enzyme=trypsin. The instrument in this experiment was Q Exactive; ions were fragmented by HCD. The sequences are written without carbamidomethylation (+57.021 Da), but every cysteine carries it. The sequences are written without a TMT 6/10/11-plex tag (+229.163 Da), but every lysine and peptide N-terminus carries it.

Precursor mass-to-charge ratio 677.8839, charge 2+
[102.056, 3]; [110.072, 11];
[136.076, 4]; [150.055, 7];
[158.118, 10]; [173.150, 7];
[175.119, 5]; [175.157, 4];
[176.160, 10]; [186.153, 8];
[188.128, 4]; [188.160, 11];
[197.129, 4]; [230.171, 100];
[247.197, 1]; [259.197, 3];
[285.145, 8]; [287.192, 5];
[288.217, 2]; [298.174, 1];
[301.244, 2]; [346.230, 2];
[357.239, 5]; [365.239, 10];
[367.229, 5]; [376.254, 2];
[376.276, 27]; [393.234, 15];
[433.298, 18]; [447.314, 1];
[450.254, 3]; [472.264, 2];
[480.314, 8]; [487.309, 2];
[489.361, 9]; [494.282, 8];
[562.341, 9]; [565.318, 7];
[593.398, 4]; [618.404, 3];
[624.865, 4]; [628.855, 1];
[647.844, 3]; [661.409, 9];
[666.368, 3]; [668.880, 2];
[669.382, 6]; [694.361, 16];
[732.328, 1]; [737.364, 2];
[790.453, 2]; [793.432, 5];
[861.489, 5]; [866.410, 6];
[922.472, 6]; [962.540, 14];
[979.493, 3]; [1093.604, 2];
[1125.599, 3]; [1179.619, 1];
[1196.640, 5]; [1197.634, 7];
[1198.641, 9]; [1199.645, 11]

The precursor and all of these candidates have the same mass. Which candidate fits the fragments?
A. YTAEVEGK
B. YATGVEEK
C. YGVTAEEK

(A)
b and y ions matched: 14 for A, 6 for B and 5 for C.

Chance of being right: 99%
Peak labels: 376.276 y1, 433.298 y2, 562.341 y3, 661.409 y4, 790.453 y5, 861.489 y6, 962.540 y7, 393.234 b1, 494.282 b2, 565.318 b3, 694.361 b4, 793.432 b5, 922.472 b6, 979.493 b7, 365.239 a1, 666.368 a4, 668.880 parent-H2O++, 102.056 E immonium, 136.076 Y immonium, 230.171 cleaved tag